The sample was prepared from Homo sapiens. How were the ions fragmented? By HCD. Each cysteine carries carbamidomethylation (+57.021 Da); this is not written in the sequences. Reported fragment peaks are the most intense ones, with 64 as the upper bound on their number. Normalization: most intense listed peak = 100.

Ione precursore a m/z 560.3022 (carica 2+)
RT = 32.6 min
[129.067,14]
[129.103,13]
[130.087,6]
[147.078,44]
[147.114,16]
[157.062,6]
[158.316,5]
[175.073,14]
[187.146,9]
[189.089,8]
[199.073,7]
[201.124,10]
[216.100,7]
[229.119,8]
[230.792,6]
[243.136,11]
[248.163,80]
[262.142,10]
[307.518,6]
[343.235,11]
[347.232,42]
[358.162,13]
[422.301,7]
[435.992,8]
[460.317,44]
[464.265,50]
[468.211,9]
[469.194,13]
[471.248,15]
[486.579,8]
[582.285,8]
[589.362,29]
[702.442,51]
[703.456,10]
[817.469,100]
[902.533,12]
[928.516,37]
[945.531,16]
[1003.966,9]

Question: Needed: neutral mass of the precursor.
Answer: M = (m/z − 1.00728) × 2 = 1118.590 Da.

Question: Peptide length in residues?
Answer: Length: 10 residues.

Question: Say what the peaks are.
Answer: y(1) at 147.11, y(2) at 248.16, y(3) at 347.23, y(4) at 460.32, y(5) at 589.36, y(6) at 702.44, y(7) at 817.47, y(8) at 945.53, b(2) at 175.07, y(1)-H2O at 129.10, y(1)-NH3 at 130.09, y(8)-NH3 at 928.52, y(8)-H2O²⁺ at 464.27, b(2)-H2O at 157.06, a(2) at 147.08, int(VT) at 201.12, int(SQ) at 216.10, int(DL) at 229.12, int(LE) at 243.14, int(DLE) at 358.16, int(DLEL) at 471.25

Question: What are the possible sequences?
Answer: SSQDLELVTK - very high, 99%

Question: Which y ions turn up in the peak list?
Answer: y1, y2, y3, y4, y5, y6, y7 and y8.